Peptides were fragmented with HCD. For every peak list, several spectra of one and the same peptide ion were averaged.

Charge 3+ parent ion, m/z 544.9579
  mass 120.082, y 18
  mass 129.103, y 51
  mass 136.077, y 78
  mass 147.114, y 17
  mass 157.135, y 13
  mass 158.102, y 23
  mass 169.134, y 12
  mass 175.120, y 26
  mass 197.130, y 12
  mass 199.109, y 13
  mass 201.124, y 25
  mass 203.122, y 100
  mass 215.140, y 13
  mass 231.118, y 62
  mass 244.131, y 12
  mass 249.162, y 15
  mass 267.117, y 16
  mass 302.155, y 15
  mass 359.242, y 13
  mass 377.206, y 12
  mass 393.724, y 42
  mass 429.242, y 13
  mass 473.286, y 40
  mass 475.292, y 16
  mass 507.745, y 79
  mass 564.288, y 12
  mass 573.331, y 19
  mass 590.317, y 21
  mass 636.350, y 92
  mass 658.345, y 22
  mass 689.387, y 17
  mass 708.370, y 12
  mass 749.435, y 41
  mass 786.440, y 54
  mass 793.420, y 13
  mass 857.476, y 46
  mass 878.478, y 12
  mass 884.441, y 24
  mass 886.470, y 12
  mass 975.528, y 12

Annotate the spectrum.
y1 +R	175.120
y3 +AI	359.242
y4 +N	473.286
y5 +Y	636.350
y6 +I	749.435
y7 +E	878.478
y8 +P	975.528
b2 +LS	201.124
b6	658.345
b8 +PE	884.441
y12-NH3^2+	708.370
immonium Y	136.077

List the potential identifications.
LSKEAEPEIYNAIR (firm, 99%)